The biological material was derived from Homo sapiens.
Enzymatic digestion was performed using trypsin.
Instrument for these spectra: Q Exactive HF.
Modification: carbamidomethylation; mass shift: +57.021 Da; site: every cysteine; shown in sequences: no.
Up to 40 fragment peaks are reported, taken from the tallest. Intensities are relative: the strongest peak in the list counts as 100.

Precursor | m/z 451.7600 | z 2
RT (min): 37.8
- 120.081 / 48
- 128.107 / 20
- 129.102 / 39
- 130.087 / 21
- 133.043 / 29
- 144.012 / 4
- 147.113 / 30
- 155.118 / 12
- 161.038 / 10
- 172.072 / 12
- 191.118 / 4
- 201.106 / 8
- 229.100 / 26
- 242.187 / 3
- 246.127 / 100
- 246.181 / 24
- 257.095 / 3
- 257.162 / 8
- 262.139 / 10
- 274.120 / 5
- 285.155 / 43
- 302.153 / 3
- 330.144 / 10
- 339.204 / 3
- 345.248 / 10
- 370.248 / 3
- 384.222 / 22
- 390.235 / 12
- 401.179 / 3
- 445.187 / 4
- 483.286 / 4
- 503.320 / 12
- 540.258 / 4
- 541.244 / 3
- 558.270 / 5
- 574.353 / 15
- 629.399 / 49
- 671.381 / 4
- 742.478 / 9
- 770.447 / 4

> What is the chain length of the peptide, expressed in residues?
Its length is 8 residues.

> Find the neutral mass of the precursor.
901.505 Da. Working: subtract the proton mass 1.00728 from the m/z, then multiply by 2.

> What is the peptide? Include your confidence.
CLGNIVVK
Est. probability: 99%

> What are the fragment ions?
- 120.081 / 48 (?)
- 128.107 / 20 (?)
- 129.102 / 39 (y1-H2O)
- 130.087 / 21 (y1-NH3)
- 133.043 / 29 (a1)
- 144.012 / 4 (?)
- 147.113 / 30 (y1)
- 155.118 / 12 (?)
- 161.038 / 10 (?)
- 172.072 / 12 (GN internal)
- 191.118 / 4 (?)
- 201.106 / 8 (?)
- 229.100 / 26 (?)
- 242.187 / 3 (?)
- 246.127 / 100 (a2)
- 246.181 / 24 (y2)
- 257.095 / 3 (?)
- 257.162 / 8 (?)
- 262.139 / 10 (?)
- 274.120 / 5 (b2)
- 285.155 / 43 (LGN internal)
- 302.153 / 3 (?)
- 330.144 / 10 (?)
- 339.204 / 3 (?)
- 345.248 / 10 (y3)
- 370.248 / 3 (?)
- 384.222 / 22 (GNIV internal)
- 390.235 / 12 (?)
- 401.179 / 3 (?)
- 445.187 / 4 (b4)
- 483.286 / 4 (?)
- 503.320 / 12 (?)
- 540.258 / 4 (b5-H2O)
- 541.244 / 3 (b5-NH3)
- 558.270 / 5 (b5)
- 574.353 / 15 (?)
- 629.399 / 49 (y6)
- 671.381 / 4 (?)
- 742.478 / 9 (y7)
- 770.447 / 4 (?)

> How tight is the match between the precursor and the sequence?
Expected m/z 451.7600; deviation -0.1 ppm.

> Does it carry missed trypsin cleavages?
Missed cleavages: none.